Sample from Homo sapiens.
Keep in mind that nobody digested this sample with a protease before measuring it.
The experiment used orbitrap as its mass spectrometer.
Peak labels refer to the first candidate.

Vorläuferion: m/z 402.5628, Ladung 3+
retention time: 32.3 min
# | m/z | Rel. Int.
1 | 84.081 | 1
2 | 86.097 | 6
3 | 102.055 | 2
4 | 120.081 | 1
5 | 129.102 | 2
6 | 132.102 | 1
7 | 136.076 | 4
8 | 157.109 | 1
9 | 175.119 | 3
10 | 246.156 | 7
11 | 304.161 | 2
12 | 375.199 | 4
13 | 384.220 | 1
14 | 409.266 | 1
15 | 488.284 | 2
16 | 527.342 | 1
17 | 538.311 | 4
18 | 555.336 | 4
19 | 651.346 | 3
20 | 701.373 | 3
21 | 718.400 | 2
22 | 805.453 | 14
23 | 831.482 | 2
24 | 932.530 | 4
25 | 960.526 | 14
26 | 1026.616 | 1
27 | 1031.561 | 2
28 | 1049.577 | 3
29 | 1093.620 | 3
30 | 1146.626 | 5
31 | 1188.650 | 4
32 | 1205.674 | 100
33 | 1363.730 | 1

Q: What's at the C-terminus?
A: Residue: arginine (R).

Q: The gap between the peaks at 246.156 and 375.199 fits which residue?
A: Difference 129.043, in line with glutamate (E) (residue mass 129.043).

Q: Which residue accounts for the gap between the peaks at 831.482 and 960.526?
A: The distance between the peaks is 129.044, which fits the residue mass of glutamate (E), 129.043.

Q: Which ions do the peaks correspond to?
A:
| m/z | ion |
|---|---|
| 1205.674 | precursor |
| 960.526 | b_7 |
| 246.156 | y_2 |
| 86.097 | Imm-L/I |
| 555.336 | b_4 |
| 136.076 | Imm-Y |
| 932.530 | a_7 |
| 375.199 | y_3 |
| 538.311 | b_4-NH3 |
| 651.346 | y_5 |
| 701.373 | b_5-NH3 |
| 1049.577 | y_8 |
| 175.119 | y_1 |
| 1031.561 | b_8 |
| 831.482 | b_6 |
| 488.284 | y_4 |
| 718.400 | b_5 |
| 102.055 | Imm-E |
| 409.266 | b_3-NH3 |
| 527.342 | a_4 |
| 157.109 | b_2(2+) |

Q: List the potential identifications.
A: RRIEYIEAR
How sure: 99%
Competing matches: none close

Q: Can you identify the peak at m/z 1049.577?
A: m/z 1049.577 is y_8: the last 8 residues (RIEYIEAR), charge 1+.